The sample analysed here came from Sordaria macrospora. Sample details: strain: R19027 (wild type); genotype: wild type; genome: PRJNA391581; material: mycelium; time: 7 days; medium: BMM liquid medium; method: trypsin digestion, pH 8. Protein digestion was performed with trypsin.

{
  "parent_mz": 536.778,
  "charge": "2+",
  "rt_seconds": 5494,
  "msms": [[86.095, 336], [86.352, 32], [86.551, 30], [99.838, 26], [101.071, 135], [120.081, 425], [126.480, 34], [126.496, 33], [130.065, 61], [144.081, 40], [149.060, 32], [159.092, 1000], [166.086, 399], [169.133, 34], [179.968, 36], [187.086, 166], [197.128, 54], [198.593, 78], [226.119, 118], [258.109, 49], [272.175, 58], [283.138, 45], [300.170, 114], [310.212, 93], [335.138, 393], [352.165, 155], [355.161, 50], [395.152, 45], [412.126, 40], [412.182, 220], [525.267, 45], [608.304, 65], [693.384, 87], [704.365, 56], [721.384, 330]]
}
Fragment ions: {"y1 +F": 166.086, "y2 +W": 352.165, "b3 +GPQ": 283.138, "b4 +E": 412.182, "b6 +PV": 608.304, "b7 +L": 721.384, "b4-NH3": 395.152, "b7-NH3": 704.365, "internal-PV-CO": 169.133, "internal-PV": 197.128, "internal-PQ": 226.119, "internal-QE": 258.109, "internal-LW-CO": 272.175, "internal-LW": 300.170, "internal-PVL": 310.212, "internal-PQE": 355.161, "imm(L/I)": 86.095, "imm(Q)": 101.071, "imm(F)": 120.081, "imm(W)": 159.092}
Putative peptide: GPQEPVLWF [near certain, 99%]
Modifications: none
Elemental formula: C53H73N11O13
Backbone bonds with an ion: 5 of 8
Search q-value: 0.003
From protein: Ubiquitin carboxyl-terminal hydrolase (SMACR_00977, A0A8S8ZP99)
Taxon: Sordaria macrospora
Peptide ends: one end was not made by the enzyme
Order not shown by the fragments: G1-Q3, P5-V6